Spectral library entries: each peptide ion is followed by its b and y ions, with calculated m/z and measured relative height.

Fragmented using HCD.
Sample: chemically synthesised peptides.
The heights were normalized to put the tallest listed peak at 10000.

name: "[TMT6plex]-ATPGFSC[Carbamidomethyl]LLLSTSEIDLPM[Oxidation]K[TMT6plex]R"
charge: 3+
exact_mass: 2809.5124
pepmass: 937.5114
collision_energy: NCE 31
m_z: [175.119,266.692,301.207,388.736,402.255,445.278,502.792,556.329,559.334,623.855,667.371,703.398,717.895,761.411,776.465,790.430,817.953,874.495,889.549,950.460,1004.576,1011.052,1054.568,1063.544,1117.660,1156.613,1176.628,1205.140,1246.703,1255.663,1289.713,1318.708,1333.735,1376.745,1434.782,1477.792,1521.814,1634.898,1693.867,1747.983,1921.978]
I: [600,300,1500,1100,4800,10000,300,600,900,200,400,1200,400,1100,1400,900,800,700,1500,2500,1400,400,400,2800,600,300,2300,3000,400,1000,1400,800,800,500,700,200,1300,500,300,200,1200]
annotation: ["y1","y2++","b1","y4++","b2","y5++","y6++","b4","y7++","y8++","y9++","b5","y10++","y11++","y4","b6","y12++","y13++","y5","b7","y6","y15++","y16++","b8","y7","y18++","b9","y19++","y8","y20++","b10","b20++","y9","b11","y10","b12","y11","y12","b14","y13","b16"]

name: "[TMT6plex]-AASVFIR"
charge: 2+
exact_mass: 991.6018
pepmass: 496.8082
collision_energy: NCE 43
m_z: [175.119,288.203,301.207,372.244,435.271,459.276,558.345,621.372,692.409,705.413]
I: [8198,1000,1801,2500,600,10000,6401,600,1000,1899]
annotation: ["y1","y2","b1","b2","y3","b3","b4","y5","y6","b5"]

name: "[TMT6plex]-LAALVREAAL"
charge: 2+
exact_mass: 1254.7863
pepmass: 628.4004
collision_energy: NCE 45
m_z: [132.102,203.139,343.254,414.291,427.295,485.328,491.816,527.335,559.320,598.413,658.388,697.481,771.472,842.509,913.547]
I: [1200,900,4099,3999,1700,8501,700,600,1000,10000,700,2800,300,1200,3501]
annotation: ["y1","y2","b1","b2","b6++","b3","b7++","b8++","y5","b4","y6","b5","y7","y8","y9"]

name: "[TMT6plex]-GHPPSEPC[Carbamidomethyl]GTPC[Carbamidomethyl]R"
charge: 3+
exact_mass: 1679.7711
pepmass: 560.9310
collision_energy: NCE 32
m_z: [175.119,212.629,261.155,287.192,353.198,375.655,417.719,424.181,424.251,432.202,466.245,521.303,533.250,546.261,574.771,580.745,590.271,625.295,629.271,705.388,750.302,753.837,834.431,847.355,976.398,1063.430,1160.482]
I: [300,200,500,700,1200,200,4399,4399,10000,1000,300,400,300,400,200,700,1600,200,6602,300,1400,100,1801,6699,500,800,1000]
annotation: ["y1","b2++","b3++","b1","b5++","y6++","b6++","y7++","b2","y3","b7++","b3","y4","b8++","b9++","y10++","y5","b10++","y11++","b5","y6","b12++","b6","y7","y8","y9","y10"]

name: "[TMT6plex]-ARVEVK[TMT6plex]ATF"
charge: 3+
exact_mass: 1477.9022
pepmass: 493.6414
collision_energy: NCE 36
m_z: [166.086,229.158,267.134,301.207,343.213,392.748,571.377,589.858,606.895,657.419,685.419,695.429,784.488,794.497,923.540,1022.608]
I: [8999,7251,6250,1500,10000,1250,3501,3501,2500,3000,3999,8999,5498,4751,2500,3000]
annotation: ["y1","b2++","y2","b1","b4++","b5++","b6++","y8++","b7++","b8++","b4","y4","b5","y5","y6","y7"]